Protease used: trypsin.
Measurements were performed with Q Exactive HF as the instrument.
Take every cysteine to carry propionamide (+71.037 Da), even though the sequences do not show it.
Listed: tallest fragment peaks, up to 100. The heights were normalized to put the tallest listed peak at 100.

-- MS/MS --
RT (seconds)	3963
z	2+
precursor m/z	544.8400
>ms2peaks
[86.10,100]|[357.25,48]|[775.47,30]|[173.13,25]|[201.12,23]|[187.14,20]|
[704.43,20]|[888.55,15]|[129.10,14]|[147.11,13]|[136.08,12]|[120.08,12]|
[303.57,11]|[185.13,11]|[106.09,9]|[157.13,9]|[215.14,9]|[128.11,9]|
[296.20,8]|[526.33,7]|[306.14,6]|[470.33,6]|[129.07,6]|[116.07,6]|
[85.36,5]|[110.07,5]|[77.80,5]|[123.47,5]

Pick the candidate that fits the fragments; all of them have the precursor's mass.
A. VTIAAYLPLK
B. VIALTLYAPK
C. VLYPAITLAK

A

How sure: 99%
Fragment matches:
86.10 L/I immonium
129.10 y1-H2O
136.08 Y immonium
147.11 y1
157.13 int. IA-CO
173.13 a2
185.13 int. IA
187.14 int. TI-CO
201.12 b2
215.14 int. TI
296.20 b3-H2O
306.14 int. AAY
357.25 y3
470.33 y4
704.43 y6
775.47 y7
888.55 y8